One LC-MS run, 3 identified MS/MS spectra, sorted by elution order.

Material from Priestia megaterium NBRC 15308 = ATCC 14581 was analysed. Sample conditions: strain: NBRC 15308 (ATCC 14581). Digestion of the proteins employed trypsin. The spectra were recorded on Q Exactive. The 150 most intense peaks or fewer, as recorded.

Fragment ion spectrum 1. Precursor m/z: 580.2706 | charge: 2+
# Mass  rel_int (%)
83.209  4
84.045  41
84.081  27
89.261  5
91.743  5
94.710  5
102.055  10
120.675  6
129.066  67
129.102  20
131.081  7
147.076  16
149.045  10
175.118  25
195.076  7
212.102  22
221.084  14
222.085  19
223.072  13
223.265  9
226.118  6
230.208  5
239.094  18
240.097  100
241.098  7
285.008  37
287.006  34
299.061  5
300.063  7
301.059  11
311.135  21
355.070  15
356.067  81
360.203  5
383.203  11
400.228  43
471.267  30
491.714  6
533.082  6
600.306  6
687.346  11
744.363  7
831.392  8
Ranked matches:
- EQASGSEAPQR (confident, 99%)
Mass error: +0.1 ppm; Species: Priestia megaterium; Precursor neutral mass: 1158.527 Da; Residues the ladder does not order: E1-A3, P9-Q10
Identified fragments: imm. E-H2O 84.05, a1 102.06, y1 175.12, b2-H2O 240.10, b3-H2O 311.14, y3-NH3 383.20, y3 400.23, y4 471.27, y5 600.31, y6 687.35, y7 744.36, y8 831.39

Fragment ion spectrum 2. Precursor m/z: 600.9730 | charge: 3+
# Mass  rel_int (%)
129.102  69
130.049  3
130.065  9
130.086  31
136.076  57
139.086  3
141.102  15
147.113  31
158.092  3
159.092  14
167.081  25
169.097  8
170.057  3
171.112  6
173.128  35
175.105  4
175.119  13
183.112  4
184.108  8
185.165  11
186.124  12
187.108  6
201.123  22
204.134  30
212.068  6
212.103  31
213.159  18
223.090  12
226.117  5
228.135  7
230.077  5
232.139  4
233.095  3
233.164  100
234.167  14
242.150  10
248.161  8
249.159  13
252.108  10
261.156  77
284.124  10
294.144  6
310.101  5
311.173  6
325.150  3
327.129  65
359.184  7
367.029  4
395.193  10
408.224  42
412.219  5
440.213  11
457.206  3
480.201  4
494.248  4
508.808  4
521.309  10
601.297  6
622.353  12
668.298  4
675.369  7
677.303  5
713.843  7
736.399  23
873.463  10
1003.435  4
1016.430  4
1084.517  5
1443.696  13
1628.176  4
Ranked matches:
- IFPNDINNHNTLFGGK (confident, 99%)
Mass error: +0.9 ppm; Species: Priestia megaterium; Precursor neutral mass: 1799.897 Da; Residues the ladder does not order: I1-F2, N4-N7, F13-G14
Identified fragments: y1-H2O 129.10, y1-NH3 130.09, y1 147.11, y2-H2O 186.12, y2-NH3 187.11, y2 204.13, a2 233.16, a2 iso1 234.17, b2 261.16, internal PND 327.13, y4 408.22, internal PNDI 440.21, internal NDIN 457.21, y9++ 494.25, y5 521.31, y6 622.35, internal PNDINN 668.30, y13-NH3++ 713.84, y7 736.40, y8 873.46, y10-NH3 1084.52, y13 1443.70

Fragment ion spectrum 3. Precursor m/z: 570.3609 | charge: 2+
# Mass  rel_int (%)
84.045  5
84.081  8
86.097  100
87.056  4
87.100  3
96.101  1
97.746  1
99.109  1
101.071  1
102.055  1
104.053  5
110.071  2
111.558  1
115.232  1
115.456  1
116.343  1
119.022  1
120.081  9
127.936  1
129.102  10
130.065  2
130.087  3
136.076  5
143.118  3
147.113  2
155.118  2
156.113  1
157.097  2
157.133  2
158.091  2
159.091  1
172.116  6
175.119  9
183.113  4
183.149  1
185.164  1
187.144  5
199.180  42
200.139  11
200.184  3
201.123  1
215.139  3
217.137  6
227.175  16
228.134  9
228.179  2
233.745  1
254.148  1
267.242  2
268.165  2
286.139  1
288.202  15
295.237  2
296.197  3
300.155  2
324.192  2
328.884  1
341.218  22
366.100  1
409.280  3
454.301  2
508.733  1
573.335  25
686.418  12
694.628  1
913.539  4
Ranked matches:
- LINLLGVELR (confident, 99%)
Mass error: -0.1 ppm; Species: Priestia megaterium; Precursor neutral mass: 1138.707 Da; Residues the ladder does not order: G6-E8
Identified fragments: imm. E-H2O 84.05, imm. L/I 86.10, imm. N 87.06, imm. L/I iso1 87.10, imm. E 102.06, internal GV-CO 129.10, internal GV 157.10, y1-NH3 158.09, y1 175.12, a2 199.18, internal IN-CO 200.14, a2 iso1 200.18, b2 227.18, internal IN 228.13, b2 iso1 228.18, internal GVE 286.14, y2 288.20, b3-NH3 324.19, b3 341.22, b4 454.30, y5 573.34, y6 686.42, y8 913.54